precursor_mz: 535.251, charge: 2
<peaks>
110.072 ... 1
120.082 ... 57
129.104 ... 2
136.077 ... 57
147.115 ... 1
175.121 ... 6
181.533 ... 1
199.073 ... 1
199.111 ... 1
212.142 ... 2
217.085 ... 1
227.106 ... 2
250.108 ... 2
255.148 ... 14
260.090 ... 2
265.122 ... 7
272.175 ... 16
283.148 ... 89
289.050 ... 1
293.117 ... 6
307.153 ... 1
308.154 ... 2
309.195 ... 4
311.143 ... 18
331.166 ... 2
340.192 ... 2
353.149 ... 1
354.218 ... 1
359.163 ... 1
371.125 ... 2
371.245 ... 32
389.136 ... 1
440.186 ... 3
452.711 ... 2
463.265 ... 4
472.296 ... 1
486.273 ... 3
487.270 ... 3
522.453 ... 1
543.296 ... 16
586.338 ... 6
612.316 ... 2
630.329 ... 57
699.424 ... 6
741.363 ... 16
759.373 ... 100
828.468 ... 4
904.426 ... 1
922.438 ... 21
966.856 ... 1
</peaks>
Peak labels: 175.121 y1 +R, 272.175 y2 +P, 371.245 y3 +V, 486.273 y4 +D, 543.296 y5 +G, 630.329 y6 +S, 759.373 y7 +E, 922.438 y8 +Y, 311.143 b2 +FY, 440.186 b3 +E, 255.148 y2-NH3, 354.218 y3-NH3, 612.316 y6-H2O, 307.153 y6-NH3²⁺, 741.363 y7-H2O, 904.426 y8-H2O, 283.148 a2, 199.073 internal ES-H2O, 217.085 internal ES, 260.090 internal SGD, 265.122 internal YE-CO, 293.117 internal YE, 359.163 internal SGDV, 389.136 internal ESGD, 120.082 imm. F, 136.077 imm. Y
Top hit: FYESGDVPR
Estimated probability: 99%
Close rivals: none in contention
Formula: C48H68N12O16
Intensity explained: 91%
Bond coverage: 8 of 8
Source protein: Nucleolar protein 56 (Nop56, Q8IGT5)
Location: 408-416

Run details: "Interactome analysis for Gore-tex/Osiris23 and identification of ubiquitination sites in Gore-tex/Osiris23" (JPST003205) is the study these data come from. The sample derives from Drosophila melanogaster. The study asks how the ER protein Gore-tex/Osiris23 (Gox) drives nanopore formation in Drosophila olfactory hair cuticle through ER-phagy and endocytosis. Affinity purification mass spectrometry of tagged Gox expressed in S2 cells was used to find interacting proteins, and a PTM analysis mapped Gox ubiquitination sites. Proteolysis was carried out with trypsin.